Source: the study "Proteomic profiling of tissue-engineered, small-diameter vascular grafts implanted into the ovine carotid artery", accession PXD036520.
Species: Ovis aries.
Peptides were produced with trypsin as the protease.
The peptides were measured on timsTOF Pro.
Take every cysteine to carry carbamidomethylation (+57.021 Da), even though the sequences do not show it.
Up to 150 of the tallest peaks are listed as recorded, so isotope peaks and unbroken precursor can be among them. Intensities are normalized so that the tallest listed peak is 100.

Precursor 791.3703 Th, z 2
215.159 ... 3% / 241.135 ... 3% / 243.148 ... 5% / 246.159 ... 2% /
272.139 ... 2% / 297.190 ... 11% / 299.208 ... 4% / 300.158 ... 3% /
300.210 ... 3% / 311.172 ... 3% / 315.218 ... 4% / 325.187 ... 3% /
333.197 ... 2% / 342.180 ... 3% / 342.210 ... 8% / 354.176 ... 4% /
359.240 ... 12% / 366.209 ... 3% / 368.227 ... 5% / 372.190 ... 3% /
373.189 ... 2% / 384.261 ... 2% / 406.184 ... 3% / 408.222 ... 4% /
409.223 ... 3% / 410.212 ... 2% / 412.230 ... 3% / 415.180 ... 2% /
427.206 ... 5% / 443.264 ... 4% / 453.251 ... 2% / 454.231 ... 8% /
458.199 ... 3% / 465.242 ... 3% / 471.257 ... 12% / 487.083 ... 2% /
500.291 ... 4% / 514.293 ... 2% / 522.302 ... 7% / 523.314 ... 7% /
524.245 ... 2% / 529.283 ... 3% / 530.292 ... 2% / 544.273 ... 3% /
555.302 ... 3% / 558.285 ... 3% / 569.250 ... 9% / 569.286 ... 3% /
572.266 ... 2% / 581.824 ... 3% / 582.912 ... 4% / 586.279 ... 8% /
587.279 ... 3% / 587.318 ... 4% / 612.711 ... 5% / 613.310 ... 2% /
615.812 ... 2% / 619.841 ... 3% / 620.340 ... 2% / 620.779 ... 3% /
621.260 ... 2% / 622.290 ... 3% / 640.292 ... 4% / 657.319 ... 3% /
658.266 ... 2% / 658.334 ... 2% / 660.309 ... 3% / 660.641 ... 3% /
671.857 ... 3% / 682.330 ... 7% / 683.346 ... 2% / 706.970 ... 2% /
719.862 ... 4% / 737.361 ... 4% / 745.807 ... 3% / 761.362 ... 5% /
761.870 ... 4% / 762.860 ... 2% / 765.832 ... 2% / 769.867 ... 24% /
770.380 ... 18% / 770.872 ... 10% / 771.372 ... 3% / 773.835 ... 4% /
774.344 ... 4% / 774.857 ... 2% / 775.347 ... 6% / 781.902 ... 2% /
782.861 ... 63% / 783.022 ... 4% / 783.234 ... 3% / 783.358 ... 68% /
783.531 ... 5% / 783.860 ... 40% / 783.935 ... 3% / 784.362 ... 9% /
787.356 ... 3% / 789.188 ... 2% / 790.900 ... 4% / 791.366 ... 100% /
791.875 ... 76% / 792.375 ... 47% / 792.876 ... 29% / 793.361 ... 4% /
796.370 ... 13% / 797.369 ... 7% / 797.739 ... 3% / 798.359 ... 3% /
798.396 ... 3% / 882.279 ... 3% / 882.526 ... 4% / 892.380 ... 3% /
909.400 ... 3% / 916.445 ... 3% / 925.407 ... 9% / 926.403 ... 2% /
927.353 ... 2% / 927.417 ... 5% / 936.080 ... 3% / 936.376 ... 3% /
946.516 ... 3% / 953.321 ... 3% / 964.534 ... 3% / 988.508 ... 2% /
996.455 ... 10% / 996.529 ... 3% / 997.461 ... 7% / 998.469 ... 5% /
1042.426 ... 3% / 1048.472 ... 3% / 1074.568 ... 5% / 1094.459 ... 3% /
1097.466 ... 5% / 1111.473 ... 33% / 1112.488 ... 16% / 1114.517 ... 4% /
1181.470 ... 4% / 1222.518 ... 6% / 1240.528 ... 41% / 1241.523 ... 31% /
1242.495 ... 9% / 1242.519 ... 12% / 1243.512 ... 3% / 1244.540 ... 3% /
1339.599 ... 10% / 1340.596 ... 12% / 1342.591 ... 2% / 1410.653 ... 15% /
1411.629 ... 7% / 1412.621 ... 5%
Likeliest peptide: (carb)-KAVEDAENCYLAR (45%); else K(carb)AVEDAENCYLAR (45%)
Protein match: Signal recognition particle receptor subunit beta (JEQ12_001804, A0A836AQP3)
Location: 1273-1285
Neutral mass: 1580.726 Da
Fragment ions under the best match: [(791.37, "precursor²⁺"), (791.88, "precursor²⁺+i"), (783.36, "precursor-NH3²⁺+i"), (782.86, "precursor-NH3²⁺"), (792.38, "precursor²⁺+2i"), (1240.53, "y10"), (783.86, "precursor-NH3²⁺+2i"), (1111.47, "y9"), (1241.52, "y10+i"), (792.88, "precursor²⁺+3i"), (1410.65, "y12"), (796.37, "y6"), (471.26, "b4"), (1242.52, "y10+2i"), (359.24, "y3"), (1340.60, "y11+i"), (1339.60, "y11"), (996.46, "y8"), (784.36, "precursor-NH3²⁺+3i"), (925.41, "y7"), (569.25, "b5-NH3"), (454.23, "b4-NH3"), (342.21, "b3"), (586.28, "b5"), (682.33, "y5"), (797.37, "y6+i"), (522.30, "y4"), (997.46, "y8+i"), (1222.52, "y10-H2O"), (998.47, "y8+2i"), (243.15, "b2"), (640.29, "b6-NH3"), (1243.51, "y10+3i"), (1094.46, "y9-NH3"), (620.78, "y10²⁺"), (587.28, "b5+i"), (657.32, "b6"), (1042.43, "b9-H2O"), (325.19, "b3-NH3"), (558.29, "a5"), (926.40, "y7+i"), (246.16, "y2"), (415.18, "internal-AVED"), (453.25, "b4-H2O")]